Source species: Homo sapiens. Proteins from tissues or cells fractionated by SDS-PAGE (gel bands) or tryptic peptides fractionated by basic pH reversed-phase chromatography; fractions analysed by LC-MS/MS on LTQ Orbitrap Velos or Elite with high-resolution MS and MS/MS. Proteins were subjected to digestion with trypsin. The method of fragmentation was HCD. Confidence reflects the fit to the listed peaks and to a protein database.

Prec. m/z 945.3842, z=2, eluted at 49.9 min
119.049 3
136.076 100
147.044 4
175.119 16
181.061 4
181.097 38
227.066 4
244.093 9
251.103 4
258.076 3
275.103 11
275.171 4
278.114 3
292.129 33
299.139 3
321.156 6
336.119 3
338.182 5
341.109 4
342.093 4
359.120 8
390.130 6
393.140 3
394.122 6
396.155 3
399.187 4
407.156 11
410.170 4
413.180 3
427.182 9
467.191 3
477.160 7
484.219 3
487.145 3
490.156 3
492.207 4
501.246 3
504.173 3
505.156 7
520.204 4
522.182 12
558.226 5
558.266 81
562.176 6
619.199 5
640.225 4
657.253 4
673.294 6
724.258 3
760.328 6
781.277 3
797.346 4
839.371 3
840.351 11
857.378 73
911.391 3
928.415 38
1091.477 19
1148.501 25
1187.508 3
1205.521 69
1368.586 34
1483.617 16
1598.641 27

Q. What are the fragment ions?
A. {"y1 +R": 175.119, "y2 +Y": 338.182, "y3 +Y": 501.246, "y4 +G": 558.266, "y5 +D": 673.294, "y6 +S": 760.328, "y7 +P": 857.378, "y8 +A": 928.415, "y9 +Y": 1091.477, "y10 +G": 1148.501, "y11 +G": 1205.521, "y12 +Y": 1368.586, "y13 +N(+0.98)": 1483.617, "y14 +D": 1598.641, "b2 +YQ": 292.129, "b3 +D": 407.156, "b4 +N(+0.98)": 522.182, "y2-NH3": 321.156, "y3-NH3": 484.219, "y7-H2O": 839.371, "y7-NH3": 840.351, "y8-NH3": 911.391, "y11-H2O": 1187.508, "b2-NH3": 275.103, "b3-NH3": 390.130, "b4-H2O": 504.173, "b4-NH3": 505.156, "b6-H2O": 724.258, "b7-H2O": 781.277, "internal QD": 244.093, "internal YGG": 278.114, "internal N(+0.98)YG": 336.119, "internal QDN(+0.98)": 359.120, "internal N(+0.98)YGG": 393.140, "internal DN(+0.98)Y": 394.122, "internal PSDGY": 520.204, "imm. Y": 136.076}

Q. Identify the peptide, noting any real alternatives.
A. YQDN(+0.98)YGGYAPSDGYYR
Confidence in the match: confident, 99%

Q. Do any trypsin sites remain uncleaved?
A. It has none.

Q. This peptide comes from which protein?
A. Synaptic vesicle glycoprotein 2B (SV2B, Q7L1I2), residues 6 to 21.

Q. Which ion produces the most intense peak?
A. m/z 136.076 is identified as imm. Y, representing the immonium ion of tyrosine.